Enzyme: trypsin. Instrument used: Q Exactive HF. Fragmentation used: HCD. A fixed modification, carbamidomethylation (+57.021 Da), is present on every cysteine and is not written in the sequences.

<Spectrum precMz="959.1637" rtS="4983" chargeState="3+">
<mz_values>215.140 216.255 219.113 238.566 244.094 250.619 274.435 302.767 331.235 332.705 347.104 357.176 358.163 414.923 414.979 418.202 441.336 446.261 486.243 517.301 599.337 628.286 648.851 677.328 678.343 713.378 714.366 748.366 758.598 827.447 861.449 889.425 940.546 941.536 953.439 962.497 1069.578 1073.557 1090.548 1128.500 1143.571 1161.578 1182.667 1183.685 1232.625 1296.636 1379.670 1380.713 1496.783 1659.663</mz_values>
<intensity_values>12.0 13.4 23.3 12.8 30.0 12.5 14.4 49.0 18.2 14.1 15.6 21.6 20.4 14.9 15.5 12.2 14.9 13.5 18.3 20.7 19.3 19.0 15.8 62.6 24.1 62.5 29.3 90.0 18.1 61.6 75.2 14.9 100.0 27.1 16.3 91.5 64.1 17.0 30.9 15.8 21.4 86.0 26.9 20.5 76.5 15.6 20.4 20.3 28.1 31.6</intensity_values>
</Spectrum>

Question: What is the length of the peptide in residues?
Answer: 26 residues.

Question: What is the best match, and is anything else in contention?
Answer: KLEDIDLIEINEAFAAQTLACADALK
ID confidence: secure

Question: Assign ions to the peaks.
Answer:
215.14 → internal TL
219.11 → internal AF
244.09 → internal NE
331.24 → y3
347.10 → internal CAD
357.18 → internal EIN
358.16 → internal LED
446.26 → y4
517.30 → y5
599.34 → b5
648.85 → b11++
677.33 → y6
713.38 → b12++
714.37 → b6
748.37 → y7
827.45 → b7
861.45 → y8
940.55 → b8
962.50 → y9
1069.58 → b9
1090.55 → y10
1143.57 → y11-H2O
1161.58 → y11
1182.67 → b10
1232.63 → y12
1496.78 → b13

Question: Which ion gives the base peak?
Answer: It is b8 at m/z 940.546: the first 8 residues (KLEDIDLI), charge 1+.

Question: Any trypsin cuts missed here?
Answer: Missed after K1; count 1.

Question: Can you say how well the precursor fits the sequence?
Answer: The error is +0.3 ppm, given a calculated m/z of 959.1634.

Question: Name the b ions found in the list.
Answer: b5, b6, b7, b8, b9, b10, b11, b12 and b13.